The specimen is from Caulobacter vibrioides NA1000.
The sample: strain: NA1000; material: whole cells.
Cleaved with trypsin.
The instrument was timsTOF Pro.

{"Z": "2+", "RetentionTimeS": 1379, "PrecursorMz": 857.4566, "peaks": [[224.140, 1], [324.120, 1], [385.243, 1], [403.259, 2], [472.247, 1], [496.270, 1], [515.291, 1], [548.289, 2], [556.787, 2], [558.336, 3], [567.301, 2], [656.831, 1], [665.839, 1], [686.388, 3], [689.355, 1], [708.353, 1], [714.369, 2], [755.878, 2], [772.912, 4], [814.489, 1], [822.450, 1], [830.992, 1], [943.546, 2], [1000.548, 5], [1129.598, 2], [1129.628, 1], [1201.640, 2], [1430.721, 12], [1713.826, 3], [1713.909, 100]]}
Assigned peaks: 558.336 is y5, 686.388 is y6 +Q, 814.489 is y7 +K, 943.546 is y8 +E, 1000.548 is y9 +G, 1129.598 is y10 +E, 1430.721 is y13 +TEA, 385.243 is b4, 714.369 is b7 +EAE, 556.787 is y10-NH3^2, 656.831 is y12-NH3^2, 496.270 is b5-H2O, 1713.909 is precursor
Proposed peptide: AVITEAEGEKQAQIAR, confident
Modified residues: none
Monoisotopic mass: 1712.9057 Da
Error: -4.1 ppm
Share of listed intensity explained: 82%
Cleavages seen: 8 of 15
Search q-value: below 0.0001
Protein match: Protein QmcA (CCNA_03485, A0A0H3CDE5)
Location: 185-200
Organism: Caulobacter vibrioides
Precursor neutral mass: 1712.899 Da
Stretches of unproven order: A1-I3, E5-A6, A12-R16